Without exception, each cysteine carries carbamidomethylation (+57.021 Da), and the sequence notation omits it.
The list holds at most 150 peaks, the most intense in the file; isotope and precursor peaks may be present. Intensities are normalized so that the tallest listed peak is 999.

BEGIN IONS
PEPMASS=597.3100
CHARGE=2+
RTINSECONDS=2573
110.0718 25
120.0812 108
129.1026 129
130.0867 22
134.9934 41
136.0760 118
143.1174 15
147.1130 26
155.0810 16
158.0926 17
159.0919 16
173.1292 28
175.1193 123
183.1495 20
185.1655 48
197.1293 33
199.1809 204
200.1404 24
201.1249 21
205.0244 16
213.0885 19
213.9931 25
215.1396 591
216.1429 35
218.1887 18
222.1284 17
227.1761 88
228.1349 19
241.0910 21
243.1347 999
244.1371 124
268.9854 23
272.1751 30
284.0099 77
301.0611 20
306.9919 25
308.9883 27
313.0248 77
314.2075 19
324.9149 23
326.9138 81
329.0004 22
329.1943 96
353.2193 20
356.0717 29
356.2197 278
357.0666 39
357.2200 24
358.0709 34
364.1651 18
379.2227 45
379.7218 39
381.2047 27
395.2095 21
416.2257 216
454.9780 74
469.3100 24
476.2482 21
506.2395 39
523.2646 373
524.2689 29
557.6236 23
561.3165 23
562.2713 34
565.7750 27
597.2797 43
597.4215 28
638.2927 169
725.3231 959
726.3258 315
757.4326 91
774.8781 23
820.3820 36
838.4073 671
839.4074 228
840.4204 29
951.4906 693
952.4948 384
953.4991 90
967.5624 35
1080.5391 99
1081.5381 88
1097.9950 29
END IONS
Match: LELLSDQGYR
Confidence: 90%
Theoretical neutral mass: 1192.6088 Da; Explained intensity: 76%; Cleavages seen: 8 of 9; Protein's organism: Homo sapiens; Residues the ladder does not order: G8-Y9
Assignments: 136.0760 is Imm-Y, 158.0926 is y1-NH3, 173.1292 is int LS-CO, 175.1193 is y1, 199.1809 is int LL-CO, 201.1249 is int LS, 215.1396 is a2, 216.1429 is a2 13C, 227.1761 is int LL, 243.1347 is b2, 244.1371 is b2 13C, 314.2075 is int LLS, 356.2197 is b3, 357.2200 is b3 13C, 395.2095 is y3, 469.3100 is b4, 476.2482 is y8^2+, 506.2395 is y4-NH3, 523.2646 is y4, 524.2689 is y4 13C, 638.2927 is y5, 725.3231 is y6, 726.3258 is y6 13C, 838.4073 is y7, 839.4074 is y7 13C, 951.4906 is y8, 952.4948 is y8 13C, 953.4991 is y8 13C2, 1080.5391 is y9, 1081.5381 is y9 13C

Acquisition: The sample was sourced from Homo sapiens. Method used for fragmentation: HCD.